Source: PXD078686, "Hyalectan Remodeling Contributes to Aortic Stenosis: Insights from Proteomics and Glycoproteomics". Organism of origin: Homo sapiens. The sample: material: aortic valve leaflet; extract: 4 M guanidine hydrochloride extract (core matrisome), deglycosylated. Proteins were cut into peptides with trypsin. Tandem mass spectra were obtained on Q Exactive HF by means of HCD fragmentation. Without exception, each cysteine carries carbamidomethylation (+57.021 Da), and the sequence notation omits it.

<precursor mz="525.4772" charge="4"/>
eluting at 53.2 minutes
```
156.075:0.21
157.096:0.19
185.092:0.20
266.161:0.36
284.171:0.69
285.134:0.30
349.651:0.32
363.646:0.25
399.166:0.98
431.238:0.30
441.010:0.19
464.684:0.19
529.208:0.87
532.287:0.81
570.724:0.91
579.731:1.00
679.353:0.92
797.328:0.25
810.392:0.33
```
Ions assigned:
284.171 y2 +HK
431.238 y3 +F
532.287 y4 +T
679.353 y5 +F
810.392 y6 +M
185.092 b2 +PS
363.646 b6^2
797.328 b7 +A
399.166 b7^2
464.684 b8^2 +M
529.208 b9^2 +E
579.731 b10^2 +T
266.161 y2-18
570.724 b10-18^2
157.096 a2
285.134 internal-FH
Candidate sequences:
- PSQM[+15.9949]EHAMETMMFTFHK - 98%
Formula: C90H135N23O27S4 | Monoisotopic mass: 2097.8781 Da | Precursor error: +0.8 ppm | Matched intensity: 92% | Bond coverage: 11 of 16 | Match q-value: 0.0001 | Precursor neutral mass: 2097.880 Da | Residues the ladder does not order: P1-S2, Q3-H6, H16-K17